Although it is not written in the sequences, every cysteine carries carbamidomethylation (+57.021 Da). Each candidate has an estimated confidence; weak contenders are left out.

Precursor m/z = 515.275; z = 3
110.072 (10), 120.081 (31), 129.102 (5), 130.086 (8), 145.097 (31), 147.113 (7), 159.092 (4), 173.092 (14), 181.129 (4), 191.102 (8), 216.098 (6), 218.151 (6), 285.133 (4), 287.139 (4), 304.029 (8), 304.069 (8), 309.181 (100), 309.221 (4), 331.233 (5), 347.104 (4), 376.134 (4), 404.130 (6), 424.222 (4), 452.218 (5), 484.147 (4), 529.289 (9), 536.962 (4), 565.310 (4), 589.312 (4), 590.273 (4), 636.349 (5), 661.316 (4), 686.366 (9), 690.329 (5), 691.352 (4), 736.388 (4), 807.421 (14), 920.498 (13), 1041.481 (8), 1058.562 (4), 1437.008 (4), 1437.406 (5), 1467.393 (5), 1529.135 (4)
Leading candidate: TATNVHLAFEEIAK (confidence 99%)
Formula: C69H110N18O22
Theoretical neutral mass: 1542.8042 Da
Bonds covered: 9 of 13
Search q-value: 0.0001
Source protein: GTPase RAB7 (RAB7, A0A125YNJ9)
Protein positions: 382-395
Measured neutral mass: 1542.803 Da
Labelled peaks: y1 (147.113) | y2 (218.151) | y3 (331.233) | y5 (589.312) | y6 (736.388) | y7 (807.421) | y8 (920.498) | y9^2 (529.289) | y12^2 (686.366) | b2 (173.092) | y1-H2O (129.102) | y1-NH3 (130.086) | a2 (145.097) | int TN (216.098) | imm(H) (110.072) | imm(F) (120.081)

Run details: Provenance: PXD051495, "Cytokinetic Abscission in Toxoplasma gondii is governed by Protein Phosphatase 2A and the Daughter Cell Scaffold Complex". Sample source (organism): Toxoplasma gondii. Parasite lysates immunoprecipitated with anti-Ty or anti-myc on protein A beads; iST kit (IP) or urea/trypsin in-solution digestion (input); nanoLC C18 90 min gradient, Q Exactive HF, data-dependent HCD. Protease: trypsin. MS used: Q Exactive HF.